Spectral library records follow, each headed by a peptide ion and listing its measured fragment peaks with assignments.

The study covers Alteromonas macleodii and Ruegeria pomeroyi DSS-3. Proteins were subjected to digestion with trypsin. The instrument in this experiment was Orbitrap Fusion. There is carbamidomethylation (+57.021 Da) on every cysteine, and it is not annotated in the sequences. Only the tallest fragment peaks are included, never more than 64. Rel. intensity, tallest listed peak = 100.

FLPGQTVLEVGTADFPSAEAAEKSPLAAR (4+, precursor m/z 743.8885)
155.08 = 8 (internal PG) / 159.08 = 9 (internal GT)
175.12 = 17 (y1) / 197.13 = 11
201.12 = 10 (internal TV) / 212.10 = 10
214.15 = 12 / 215.14 = 10 (internal LE-CO)
233.16 = 69 (a2) / 235.11 = 8
238.12 = 7 / 240.13 = 12
242.15 = 7 / 243.13 = 21 (internal LE)
261.16 = 24 (b2) / 283.14 = 40 (internal PGQ)
288.12 = 11 (internal TAD) / 327.13 = 9
345.14 = 7 (internal GTAD) / 366.18 = 22
384.19 = 15 (internal PGQT) / 385.17 = 14 (internal PSAE)
455.26 = 8 / 465.25 = 17
466.58 = 8 (y14^3+) / 466.92 = 11 (y14^3+ 13C)
474.20 = 8 / 483.26 = 25 (internal PGQTV)
527.33 = 23 (y5) / 578.33 = 7
596.34 = 20 (internal PGQTVL) / 607.33 = 7 (y12^2+)
614.36 = 34 (y6) / 624.32 = 7
647.33 = 14 / 650.84 = 12 (y13^2+)
699.37 = 100 (y14^2+) / 707.37 = 8
725.38 = 35 / 741.43 = 22
772.91 = 33 (y15^2+) / 775.40 = 8
824.45 = 12 / 830.42 = 33 (y16^2+)
845.46 = 7 / 865.94 = 15 (y17^2+)
866.44 = 18 (y17^2+ 13C) / 871.51 = 21 (y8)
902.46 = 8 / 916.47 = 7 (y18^2+)
916.96 = 11 / 935.97 = 17 (y19-H2O^2+)
942.54 = 23 (y9) / 944.97 = 25 (y19^2+)
985.53 = 14 (b9) / 986.01 = 9
987.55 = 12 / 994.52 = 7
1013.58 = 25 (y10) / 1015.57 = 7
1142.62 = 16 (y11) / 1244.67 = 9
1300.69 = 13 (y13) / 1397.74 = 34 (y14)
Conf.: very high, 99%

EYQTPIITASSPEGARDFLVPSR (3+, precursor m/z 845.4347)
152.06 = 4 / 175.12 = 9 (y1)
183.15 = 16 (internal PI-CO) / 184.11 = 3
185.09 = 6 (internal SP) / 195.08 = 2
202.12 = 4 (internal QT-CO) / 211.14 = 14 (internal PI)
212.10 = 10 (internal QT-H2O) / 213.09 = 11
230.11 = 9 (internal QT) / 247.11 = 18
265.12 = 17 (a2) / 275.10 = 14 (b2-H2O)
292.13 = 9 (internal YQ) / 293.11 = 5 (b2)
310.14 = 2 / 312.19 = 4 (internal TPI)
324.23 = 5 (internal PII) / 326.17 = 2
342.18 = 7 (y3-NH3) / 359.20 = 10 (y3)
375.17 = 2 / 403.16 = 22 (b3-H2O)
421.17 = 10 (b3) / 425.28 = 3 (internal TPII)
486.20 = 5 / 487.19 = 3
504.21 = 10 (b4-H2O) / 522.22 = 6 (b4)
559.31 = 7 (y10^2+) / 583.25 = 2
672.03 = 3 / 672.36 = 6 (y12^2+)
715.87 = 4 (y13^2+) / 718.42 = 12 (y6)
736.06 = 2 / 736.38 = 4
759.39 = 10 (y14^2+) / 759.89 = 10 (y14^2+ 13C)
794.91 = 14 (y15^2+) / 833.45 = 2 (y7)
834.44 = 2 / 836.43 = 3 (y16-H2O^2+)
872.41 = 4 / 901.97 = 31 (y17^2+)
958.51 = 10 (y18^2+) / 998.04 = 3 (y19-H2O^2+)
998.53 = 5 (y19-NH3^2+) / 1007.04 = 100 (y19^2+)
1014.53 = 6 / 1035.55 = 5
1057.57 = 21 (y20^2+) / 1069.60 = 2
1113.08 = 4 (y21-NH3^2+) / 1117.61 = 3 (y10)
1121.60 = 5 (y21^2+) / 1122.09 = 8 (y21^2+ 13C)
1167.53 = 3 / 1200.61 = 5
1280.62 = 2 / 1295.65 = 4
1326.68 = 3 (y12-NH3) / 1654.86 = 3
Conf.: very high, 99%

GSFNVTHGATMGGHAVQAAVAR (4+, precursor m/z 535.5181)
159.09 = 35 / 167.09 = 14
175.12 = 68 (y1) / 176.11 = 24
185.09 = 15 / 186.12 = 21
187.14 = 13 / 195.09 = 30
201.12 = 100 / 207.11 = 33
212.10 = 18 (internal GAT-H2O) / 217.10 = 12
221.13 = 18 / 229.12 = 55
230.11 = 17 (internal GAT) / 239.11 = 20
244.17 = 45 / 246.16 = 13 (y2)
248.16 = 13 / 262.12 = 36
262.15 = 15 / 266.12 = 12 (internal HGA)
274.12 = 15 (b3-H2O) / 300.15 = 16
345.22 = 19 (y3) / 412.25 = 27
416.26 = 24 (y4) / 429.22 = 22
461.76 = 15 (y9^2+) / 476.27 = 39
487.30 = 43 / 504.78 = 24
511.93 = 21 (y16^3+) / 512.26 = 25 (y16^3+ 13C)
518.79 = 16 / 525.79 = 23
540.31 = 82 / 545.61 = 14 (y17^3+)
596.84 = 27 / 615.36 = 74 (y6)
616.64 = 15 (y19^3+) / 616.98 = 20 (y19^3+ 13C)
620.30 = 13 / 634.83 = 13 (y13^2+)
654.36 = 19 / 689.87 = 68
690.36 = 50 / 691.34 = 17
698.86 = 39 (y15^2+) / 714.42 = 66 (y7)
726.39 = 31 / 745.40 = 14
754.40 = 26 / 767.39 = 25 (y16^2+)
785.46 = 70 (y8) / 814.48 = 63
817.91 = 14 (y17^2+) / 839.48 = 16
857.42 = 14 / 951.54 = 19
1008.56 = 38 / 1036.57 = 17 (y11)
1060.50 = 14 / 1079.59 = 25
Conf.: very high, 99%

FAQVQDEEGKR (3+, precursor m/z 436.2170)
158.09 = 6 (y1-NH3) / 175.12 = 50 (y1)
182.13 = 16 / 183.08 = 11
183.11 = 30 / 185.16 = 71
186.12 = 5 (internal GK) / 191.08 = 14
191.12 = 48 (a2) / 200.10 = 31 (internal AQ)
200.14 = 17 (internal QV-CO) / 210.12 = 8
211.11 = 12 / 213.16 = 19
219.08 = 6 / 219.11 = 17 (b2)
227.07 = 5 / 228.13 = 18 (internal QV)
236.14 = 7 (y4-H2O^2+) / 241.08 = 5
244.09 = 7 (internal QD) / 258.11 = 7
272.14 = 9 / 289.16 = 15
300.66 = 8 (y5-H2O^2+) / 321.17 = 21
338.18 = 4 / 339.16 = 7
341.22 = 5 / 347.17 = 9 (b3)
357.51 = 5 / 360.23 = 29 (y3)
367.18 = 4 (y6^2+) / 402.25 = 20
422.20 = 17 (y7-H2O^2+) / 422.69 = 31 (y7-NH3^2+)
431.20 = 6 (y7^2+) / 438.73 = 5
453.23 = 5 / 463.22 = 5
480.74 = 10 (y8^2+) / 489.28 = 20 (y4)
527.25 = 4 / 531.29 = 31
535.76 = 20 (y9-H2O^2+) / 536.26 = 26 (y9-NH3^2+)
562.77 = 4 / 563.27 = 4
580.29 = 7 (y10^2+) / 580.79 = 12
581.29 = 14 / 600.31 = 7 (y5-H2O)
618.32 = 26 (y5) / 641.34 = 12
642.32 = 22 / 647.33 = 5
659.35 = 100 / 733.35 = 48 (y6)
758.42 = 26 / 843.39 = 9 (y7-H2O)
844.38 = 19 (y7-NH3) / 861.40 = 39 (y7)
876.44 = 8 / 960.47 = 22 (y8)
Conf.: very high, 99%

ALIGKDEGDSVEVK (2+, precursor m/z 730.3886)
152.06 = 2 / 157.13 = 9 (a2)
158.09 = 2 / 173.13 = 8
175.12 = 7 / 185.13 = 13 (b2)
186.12 = 7 / 201.12 = 4
228.17 = 1 (y2-H2O) / 246.18 = 11 (y2)
254.16 = 1 / 298.21 = 2 (b3)
299.21 = 2 (internal IGK) / 301.15 = 1 (internal GKD)
355.23 = 1 (b4) / 357.21 = 4 (y3-H2O)
369.19 = 2 / 375.22 = 3 (y3)
434.24 = 1 / 434.74 = 4
443.25 = 100 / 474.29 = 1 (y4)
506.77 = 2 / 517.31 = 6
553.27 = 3 (y10^2+) / 559.27 = 1
561.32 = 5 (y5) / 565.28 = 2
581.78 = 6 (y11^2+) / 587.26 = 2
602.24 = 1 / 623.31 = 1
632.33 = 2 / 638.32 = 6 (y12^2+)
694.87 = 2 (y13^2+) / 707.85 = 2
708.35 = 3 / 711.38 = 2
712.41 = 6 / 721.36 = 2
732.27 = 1 / 733.38 = 3 (y7)
750.32 = 1 / 788.34 = 2
862.42 = 4 (y8) / 868.46 = 4
875.47 = 5 / 901.42 = 1
917.39 = 3 / 942.41 = 3
968.47 = 1 (b10-H2O) / 977.44 = 10 (y9)
986.48 = 2 (b10) / 1012.53 = 3
1016.45 = 2 / 1030.47 = 2
1105.54 = 3 (y10) / 1144.56 = 1 (y11-H2O)
1162.56 = 12 (y11) / 1214.59 = 3 (b12)
1241.57 = 1 / 1242.58 = 1
1275.65 = 3 (y12) / 1284.60 = 1
Conf.: very high, 99%

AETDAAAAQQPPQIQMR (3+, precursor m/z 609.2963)
155.08 = 8 / 157.13 = 20
159.09 = 16 / 171.11 = 12
173.09 = 25 (a2) / 175.12 = 21 (y1)
183.11 = 8 / 185.09 = 10
185.13 = 12 / 185.16 = 14
187.07 = 7 / 200.10 = 12
201.09 = 25 (b2) / 201.12 = 16
213.09 = 20 / 214.12 = 7 (internal AAA)
217.08 = 7 / 226.12 = 9
229.12 = 34 / 230.13 = 7
240.10 = 7 / 242.15 = 19
258.15 = 7 / 284.12 = 9 (b3-H2O)
288.12 = 9 (internal TDA) / 300.16 = 12
346.21 = 8 / 359.16 = 7 (internal TDAA)
386.71 = 17 (y6^2+) / 417.24 = 9
425.21 = 15 / 434.22 = 10 (y3)
435.24 = 45 (y7^2+) / 524.28 = 21
541.22 = 9 (b6-H2O) / 546.29 = 8
547.30 = 11 (y4) / 548.26 = 25
559.23 = 10 (b6) / 588.31 = 8
601.34 = 8 / 612.26 = 9 (b7-H2O)
617.32 = 13 / 630.27 = 14 (b7)
652.38 = 15 / 680.33 = 11
715.85 = 17 / 732.35 = 30
772.41 = 41 (y6) / 773.37 = 23
774.41 = 29 / 789.40 = 10
790.41 = 11 / 815.44 = 11
821.89 = 11 / 861.45 = 10
869.46 = 100 (y7) / 886.48 = 11
918.43 = 9 / 980.49 = 8 (y8-NH3)
989.47 = 13 / 997.52 = 8 (y8)
1015.51 = 8 / 1104.48 = 7
Conf.: high, 90%